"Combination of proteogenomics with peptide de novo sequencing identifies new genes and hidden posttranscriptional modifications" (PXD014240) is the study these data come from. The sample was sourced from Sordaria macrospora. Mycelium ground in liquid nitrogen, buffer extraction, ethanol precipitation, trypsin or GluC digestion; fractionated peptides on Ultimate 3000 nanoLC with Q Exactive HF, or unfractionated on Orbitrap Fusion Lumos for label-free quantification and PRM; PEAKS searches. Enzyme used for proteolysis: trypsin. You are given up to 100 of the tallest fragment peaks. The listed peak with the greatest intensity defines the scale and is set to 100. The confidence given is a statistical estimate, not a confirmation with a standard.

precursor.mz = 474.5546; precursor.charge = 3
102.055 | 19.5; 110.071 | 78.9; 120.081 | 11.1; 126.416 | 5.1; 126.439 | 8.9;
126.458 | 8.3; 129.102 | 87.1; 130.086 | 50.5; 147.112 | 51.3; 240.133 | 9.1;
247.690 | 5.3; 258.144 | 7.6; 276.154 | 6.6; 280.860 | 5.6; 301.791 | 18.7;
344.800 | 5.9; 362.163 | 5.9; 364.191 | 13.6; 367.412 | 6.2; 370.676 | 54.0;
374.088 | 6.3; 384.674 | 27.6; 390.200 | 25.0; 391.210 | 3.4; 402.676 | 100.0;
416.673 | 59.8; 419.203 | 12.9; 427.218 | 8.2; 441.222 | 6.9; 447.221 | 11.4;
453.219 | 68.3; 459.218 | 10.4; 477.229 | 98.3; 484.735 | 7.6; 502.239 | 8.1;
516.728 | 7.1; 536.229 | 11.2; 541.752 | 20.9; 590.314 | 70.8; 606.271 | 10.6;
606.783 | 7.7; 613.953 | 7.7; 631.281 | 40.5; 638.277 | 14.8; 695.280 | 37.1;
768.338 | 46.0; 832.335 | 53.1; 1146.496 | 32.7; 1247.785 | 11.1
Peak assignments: {"y1 +K": 147.112, "y2 +E": 276.154, "y4 +GG": 390.200, "y5 +S": 477.229, "y6 +L": 590.314, "y7++ +H": 364.191, "b3 +FRD": 419.203, "b5 +M[+15.9949]E": 695.280, "b6 +H": 832.335, "b6++": 416.673, "b8++ +LS": 516.728, "b10 +GG": 1146.496, "b11++ +E": 638.277, "y1-H2O": 129.102, "y1-NH3": 130.086, "y2-H2O": 258.144, "y5-H2O": 459.218, "b4-CH4SO": 502.239, "b5-CH4SO": 631.281, "b6-CH4SO": 768.338, "b9-H2O++": 536.229, "a3": 391.210, "parent-CH4SO+++": 453.219, "E immonium": 102.055, "H immonium": 110.071, "F immonium": 120.081}
Assignment: FRDM[+15.9949]EHLSGGEK
ID confidence: 99%
Could also be: none found
Precursor error: +1.0 ppm
Bond coverage: 7 of 11
Protein: Structural maintenance of chromosomes protein (SMACR_04013, A0A8S8ZMK8)
Species: Sordaria macrospora
Precursor neutral mass: 1420.642 Da
Residues the ladder does not order: F1-D3, M4-E5